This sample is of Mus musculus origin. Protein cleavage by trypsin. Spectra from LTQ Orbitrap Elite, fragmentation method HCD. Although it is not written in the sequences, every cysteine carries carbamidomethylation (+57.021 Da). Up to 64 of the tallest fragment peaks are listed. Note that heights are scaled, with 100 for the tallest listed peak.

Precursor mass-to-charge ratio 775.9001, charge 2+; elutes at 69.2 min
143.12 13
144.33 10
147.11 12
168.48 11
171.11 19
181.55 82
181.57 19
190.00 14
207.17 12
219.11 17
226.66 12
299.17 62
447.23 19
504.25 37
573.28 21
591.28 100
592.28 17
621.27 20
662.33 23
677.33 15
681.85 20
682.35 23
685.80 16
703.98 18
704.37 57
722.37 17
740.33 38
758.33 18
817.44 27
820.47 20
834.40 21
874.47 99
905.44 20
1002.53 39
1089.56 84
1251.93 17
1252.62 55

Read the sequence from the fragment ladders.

Precursor record: m/z 775.9001 | charge 2+ | neutral mass 1549.786 Da.

The y ladder begins at 19.018 (water plus a proton) and is read from the C-terminus:
y ion 447.23: +428.21 = residues left unassigned
y ion 504.25: +57.02 = G
y ion 591.28: +87.03 = S
y ion 704.37: +113.09 = L/I
y ion 817.44: +113.07 = L/I
y ion 874.47: +57.03 = G
y ion 1002.53: +128.06 = Q
y ion 1089.56: +87.03 = S
y ion 1252.62: +163.06 = Y
Beyond the last y ion, up to the whole peptide (MH+): 298.17 = residues left unassigned

Take a proton (1.007) as the start and read the b series from the N-terminus:
b2 171.11: +170.10 = maybe A + V, or G + L/I; order not shown
b3 299.17: +128.06 = Q
b ion 677.33: +378.16 = residues left unassigned

These singly charged ions give only part of the sequence: <170.10>QYSQGLLSG<428.21>. Each L may be isoleucine.

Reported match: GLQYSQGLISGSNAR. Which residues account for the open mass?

170.10 Da is GL, whose residues add up to 170.106.
428.21 Da is SNAR, whose residues add up to 428.213.
Peptide mass: 1549.785 Da (calculated).

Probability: 99%
What each peak is: 143.12 a2, 171.11 b2, 299.17 b3, 447.23 y4, 504.25 y5, 573.28 y6-H2O, 591.28 y6, 677.33 b6, 681.85 y13-H2O++, 682.35 y13-H2O++ isotope, 704.37 y7, 817.44 y8, 874.47 y9, 1002.53 y10, 1089.56 y11, 1252.62 y12